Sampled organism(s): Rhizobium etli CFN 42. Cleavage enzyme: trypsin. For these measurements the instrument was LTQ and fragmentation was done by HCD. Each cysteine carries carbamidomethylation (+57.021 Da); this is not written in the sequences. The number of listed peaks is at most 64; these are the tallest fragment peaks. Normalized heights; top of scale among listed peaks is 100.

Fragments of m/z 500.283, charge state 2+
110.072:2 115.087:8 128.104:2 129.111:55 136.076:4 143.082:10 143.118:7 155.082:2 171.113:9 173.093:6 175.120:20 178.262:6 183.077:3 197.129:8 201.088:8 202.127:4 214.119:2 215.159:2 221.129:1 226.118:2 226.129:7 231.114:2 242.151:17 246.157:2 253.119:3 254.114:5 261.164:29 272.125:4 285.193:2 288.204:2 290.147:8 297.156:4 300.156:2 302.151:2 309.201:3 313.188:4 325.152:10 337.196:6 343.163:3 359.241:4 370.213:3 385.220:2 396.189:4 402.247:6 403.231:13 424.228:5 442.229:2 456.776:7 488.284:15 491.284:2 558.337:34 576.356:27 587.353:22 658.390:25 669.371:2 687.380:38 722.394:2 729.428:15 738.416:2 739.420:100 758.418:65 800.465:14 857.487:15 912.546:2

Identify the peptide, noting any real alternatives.
AAVAEGVNLR (99%)

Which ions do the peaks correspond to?
115.087: a2
143.082: b2
175.120: y1
242.151: b3
285.193: a4
288.204: y2
300.156: internal VAE
313.188: b4
385.220: y3-NH3
402.247: y3
442.229: b5
491.284: precursor-H2O++
558.337: y5
669.371: y6-H2O
687.380: y6
758.418: y7
857.487: y8
Another precursor seems to contribute: EAAAAVELAR, 2+, precursor 500.78. Ions: b2 201.088, y2 246.157, b3 272.125, b4 343.163, y3 359.241, y4 488.284, y5 587.353, y6 658.390, y7 729.428, y8 800.465